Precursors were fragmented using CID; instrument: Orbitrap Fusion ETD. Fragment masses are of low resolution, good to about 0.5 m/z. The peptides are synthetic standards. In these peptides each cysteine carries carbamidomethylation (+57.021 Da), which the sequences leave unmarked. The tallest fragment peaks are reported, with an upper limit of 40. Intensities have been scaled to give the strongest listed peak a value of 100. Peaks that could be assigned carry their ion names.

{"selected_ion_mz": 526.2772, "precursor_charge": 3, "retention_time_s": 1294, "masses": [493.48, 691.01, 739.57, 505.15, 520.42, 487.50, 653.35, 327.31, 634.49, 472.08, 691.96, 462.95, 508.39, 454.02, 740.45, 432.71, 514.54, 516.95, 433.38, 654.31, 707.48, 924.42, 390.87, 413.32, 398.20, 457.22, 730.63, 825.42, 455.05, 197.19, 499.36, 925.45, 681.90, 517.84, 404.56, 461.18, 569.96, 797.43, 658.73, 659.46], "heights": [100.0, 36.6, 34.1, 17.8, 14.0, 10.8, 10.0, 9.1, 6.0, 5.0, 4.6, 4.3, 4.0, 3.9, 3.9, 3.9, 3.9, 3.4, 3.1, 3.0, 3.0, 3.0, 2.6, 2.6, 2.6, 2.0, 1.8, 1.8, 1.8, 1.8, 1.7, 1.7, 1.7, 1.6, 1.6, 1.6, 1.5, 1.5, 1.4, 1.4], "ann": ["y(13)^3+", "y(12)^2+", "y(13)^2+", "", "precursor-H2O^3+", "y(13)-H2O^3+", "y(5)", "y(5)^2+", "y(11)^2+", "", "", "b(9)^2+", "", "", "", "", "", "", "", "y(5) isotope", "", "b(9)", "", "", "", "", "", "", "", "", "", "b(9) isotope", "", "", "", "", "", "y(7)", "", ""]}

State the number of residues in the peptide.
14 residues in total.

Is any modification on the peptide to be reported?
Yes. Modification(s): oxidation on M13.

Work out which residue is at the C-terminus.
Lysine, symbol K.

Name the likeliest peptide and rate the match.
{"VPLERNAGSPVYM(+15.99)K": "confident, 99%"}

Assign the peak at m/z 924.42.
mz=924.42; ion=b(9); description=the first 9 residues (VPLERNAGS), charge 1+

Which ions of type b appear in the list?
b9.

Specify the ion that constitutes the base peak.
The signal at m/z 493.48 is annotated y(13)^3+: the last 13 residues (PLERNAGSPVYMK), charge 3+.